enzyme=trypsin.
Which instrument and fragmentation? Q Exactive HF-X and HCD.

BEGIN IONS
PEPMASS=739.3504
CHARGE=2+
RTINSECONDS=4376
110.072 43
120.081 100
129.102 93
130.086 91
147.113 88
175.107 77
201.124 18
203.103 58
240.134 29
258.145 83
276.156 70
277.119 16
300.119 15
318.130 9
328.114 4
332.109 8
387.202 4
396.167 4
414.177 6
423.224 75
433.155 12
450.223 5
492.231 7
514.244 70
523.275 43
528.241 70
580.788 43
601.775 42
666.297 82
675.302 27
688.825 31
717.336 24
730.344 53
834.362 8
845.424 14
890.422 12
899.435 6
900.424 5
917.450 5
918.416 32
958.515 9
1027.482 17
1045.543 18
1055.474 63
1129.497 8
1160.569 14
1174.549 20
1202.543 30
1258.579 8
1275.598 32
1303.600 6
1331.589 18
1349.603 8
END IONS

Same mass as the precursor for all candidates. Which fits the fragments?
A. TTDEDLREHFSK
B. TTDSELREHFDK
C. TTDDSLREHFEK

C: TTDDSLREHFEK.

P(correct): 0.99
Peak assignments:
110.072  H immonium
120.081  F immonium
129.102  y1-H2O
130.086  y1-NH3
147.113  y1
175.107  a2
201.124  int(SL)
203.103  b2
258.145  y2-H2O
276.156  y2
277.119  int(FE)
300.119  b3-H2O
318.130  b3
332.109  int(TDD)
396.167  int(EHF-H2O)
414.177  int(EHF)
423.224  y3
433.155  b4
523.275  y8++
528.241  b9++
580.788  y9++
601.775  b10++
666.297  b11++
688.825  y11++
730.344  precursor-H2O++
845.424  y6
890.422  a8
918.416  b8
958.515  y7
1027.482  a9
1045.543  y8
1055.474  b9
1160.569  y9
1174.549  a10
1202.543  b10
1258.579  y10-NH3
1275.598  y10
1303.600  a11
1331.589  b11